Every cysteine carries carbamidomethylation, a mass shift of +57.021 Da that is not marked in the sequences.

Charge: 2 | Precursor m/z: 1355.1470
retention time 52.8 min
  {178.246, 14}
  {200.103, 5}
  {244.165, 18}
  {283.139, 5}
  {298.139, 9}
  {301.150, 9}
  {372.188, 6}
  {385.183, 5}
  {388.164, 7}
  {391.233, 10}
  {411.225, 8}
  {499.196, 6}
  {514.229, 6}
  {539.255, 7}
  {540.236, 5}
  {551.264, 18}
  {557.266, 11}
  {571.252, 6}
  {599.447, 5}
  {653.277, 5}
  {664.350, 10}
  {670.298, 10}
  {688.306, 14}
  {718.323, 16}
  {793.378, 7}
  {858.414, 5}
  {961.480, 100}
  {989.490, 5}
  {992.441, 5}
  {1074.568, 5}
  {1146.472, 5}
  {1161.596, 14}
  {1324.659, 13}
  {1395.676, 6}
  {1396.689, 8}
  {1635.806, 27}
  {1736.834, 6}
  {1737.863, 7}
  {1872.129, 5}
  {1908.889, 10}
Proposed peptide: TAQAGQMLGDTPE[+14.0157]AYSIPAEICFPK (85%)
Theoretical neutral mass: 2708.2826 Da
Error: -1.2 ppm
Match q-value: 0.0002
Ion assignments: {"y2": 244.17, "y3": 391.23, "y4": 551.26, "y5": 664.35, "y8": 961.48, "y9": 1074.57, "y10": 1161.60, "y11": 1324.66, "y14": 1635.81, "y17": 1908.89, "b3": 301.15, "b4": 372.19, "b6": 557.27, "b7": 688.31, "b9": 858.41, "b3-H2O": 283.14, "b6-H2O": 539.26, "b6-NH3": 540.24, "b7-H2O": 670.30, "int. AQ": 200.10, "int. PAE": 298.14, "int. QAGQ": 385.18, "int. AGQM": 388.16, "int. IPAE": 411.23, "int. PAEIC": 571.25, "int. PAEICF": 718.32}

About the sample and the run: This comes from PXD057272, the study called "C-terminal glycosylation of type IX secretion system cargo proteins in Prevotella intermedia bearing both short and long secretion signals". The sample is from Prevotella intermedia ATCC 25611 = DSM 20706. The sample: strain: ATCC 25611; medium: brain-heart infusion and tryptic soy broth with hemin, vitamin K and cysteine; time: 24 h growth. The peptides come from proteins digested with trypsin. Peptides were fragmented with HCD and the spectra were recorded on Orbitrap Fusion Lumos.